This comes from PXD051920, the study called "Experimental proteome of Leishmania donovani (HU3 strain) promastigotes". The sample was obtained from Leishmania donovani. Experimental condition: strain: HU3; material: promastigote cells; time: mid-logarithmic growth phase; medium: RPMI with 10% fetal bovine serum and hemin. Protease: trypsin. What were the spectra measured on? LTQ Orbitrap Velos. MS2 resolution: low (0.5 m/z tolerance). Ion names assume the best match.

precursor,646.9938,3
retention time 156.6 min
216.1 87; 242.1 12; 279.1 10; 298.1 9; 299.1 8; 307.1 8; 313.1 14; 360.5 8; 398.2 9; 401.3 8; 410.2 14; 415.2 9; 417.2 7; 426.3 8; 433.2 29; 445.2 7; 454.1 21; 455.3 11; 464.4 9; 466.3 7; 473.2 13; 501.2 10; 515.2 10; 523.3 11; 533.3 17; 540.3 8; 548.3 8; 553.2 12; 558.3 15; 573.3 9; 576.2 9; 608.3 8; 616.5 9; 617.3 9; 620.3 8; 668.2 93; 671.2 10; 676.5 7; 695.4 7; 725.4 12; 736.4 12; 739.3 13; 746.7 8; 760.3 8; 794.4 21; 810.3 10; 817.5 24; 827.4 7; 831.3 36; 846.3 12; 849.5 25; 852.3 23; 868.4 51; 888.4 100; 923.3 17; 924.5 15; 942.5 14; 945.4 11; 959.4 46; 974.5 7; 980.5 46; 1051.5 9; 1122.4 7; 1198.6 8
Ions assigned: y_2 +C[+57.0215]K at 307.1 | y_3 +F at 454.1 | y_5 +DV at 668.2 | y_6 +Y at 831.3 | y_7 +G at 888.4 | y_7(2+) at 445.2 | y_8 +A at 959.4 | y_9 +Y at 1122.4 | y_14(2+) at 849.5 | b_2 +LK at 242.1 | b_4 +PA at 410.2 | b_5 +L at 523.3 | b_8 +MYY at 980.5 | b_9 +A at 1051.5
Candidate peptides:
#1 LKPALMYYAGYDVFC[+57.0215]K (confidence 0.99)
Modified residues: carbamidomethylation on C15; Precursor mass error: +9.1 ppm; Share of listed intensity explained: 39%; Protein: Glutathione S-transferase, N-terminal domain family protein (CGC20_11340, A0A3S7X699); Order not shown by the fragments: L1-K2, P3-A4, M6-Y7, D12-V13, C15-K16